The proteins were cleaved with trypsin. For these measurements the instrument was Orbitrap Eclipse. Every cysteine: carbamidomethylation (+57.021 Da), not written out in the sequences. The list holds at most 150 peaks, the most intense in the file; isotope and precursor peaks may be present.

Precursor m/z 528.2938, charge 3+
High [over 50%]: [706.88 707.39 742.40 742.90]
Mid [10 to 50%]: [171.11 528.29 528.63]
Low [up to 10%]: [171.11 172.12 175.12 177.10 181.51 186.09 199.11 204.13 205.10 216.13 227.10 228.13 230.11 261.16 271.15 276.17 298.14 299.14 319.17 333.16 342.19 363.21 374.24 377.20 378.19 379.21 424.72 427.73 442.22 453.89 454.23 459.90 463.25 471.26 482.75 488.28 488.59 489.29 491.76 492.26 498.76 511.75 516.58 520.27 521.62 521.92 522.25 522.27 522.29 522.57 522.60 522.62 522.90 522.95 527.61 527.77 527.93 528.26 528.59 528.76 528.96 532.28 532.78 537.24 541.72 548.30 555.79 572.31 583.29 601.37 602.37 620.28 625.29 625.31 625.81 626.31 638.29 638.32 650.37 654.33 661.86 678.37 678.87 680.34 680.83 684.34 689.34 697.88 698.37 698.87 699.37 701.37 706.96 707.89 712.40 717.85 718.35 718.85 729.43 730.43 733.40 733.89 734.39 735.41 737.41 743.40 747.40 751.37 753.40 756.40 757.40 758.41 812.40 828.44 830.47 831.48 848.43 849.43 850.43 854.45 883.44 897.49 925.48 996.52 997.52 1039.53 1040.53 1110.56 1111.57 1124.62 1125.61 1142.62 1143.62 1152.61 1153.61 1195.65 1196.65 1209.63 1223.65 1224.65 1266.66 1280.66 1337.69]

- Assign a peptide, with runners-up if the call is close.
  VAGGRPSQTQLNIGGK
Estimated probability: 99%

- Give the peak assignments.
  204.13: y2 | 261.16: y3 | 374.24: y4 | 488.28: y5 | 601.37: y6 | 729.43: y7 | 830.47: y8 | 1142.62: y11 | 678.37: y13(2+) | 706.88: y14(2+) | 742.40: y15(2+) | 171.11: b2 | 228.13: b3 | 753.40: b8 | 377.20: b8(2+) | 854.45: b9 | 427.73: b9(2+) | 491.76: b10(2+) | 548.30: b11(2+) | 1209.63: b12 | 661.86: b13(2+) | 471.26: y5-17 | 712.40: y7-17 | 1124.62: y11-18 | 697.88: y14-18(2+) | 698.37: y14-17(2+) | 733.40: y15-18(2+) | 733.89: y15-17(2+) | 482.75: b10-18(2+) | 522.29: parent-18(3+) | 522.62: parent-17(3+) | 528.29: parent(3+) | 186.09: internal AGG | 230.11: internal QT | 271.15: internal GGR | 342.19: internal AGGR | 172.12: b2+i | 489.29: y5+i | 492.26: b10(2+)+i | 522.95: parent-17(3+)+i | 528.63: parent(3+)+i | 528.96: parent(3+)+2i | 602.37: y6+i | 678.87: y13(2+)+i | 698.87: y14-17(2+)+i | 699.37: y14-17(2+)+2i | 707.39: y14(2+)+i | 707.89: y14(2+)+2i | 730.43: y7+i | 734.39: y15-17(2+)+i | 742.90: y15(2+)+i | 743.40: y15(2+)+2i | 831.48: y8+i | 1125.61: y11-18+i | 1143.62: y11+i

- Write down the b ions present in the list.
  b2, b3, b8, b9, b10, b11, b12 and b13.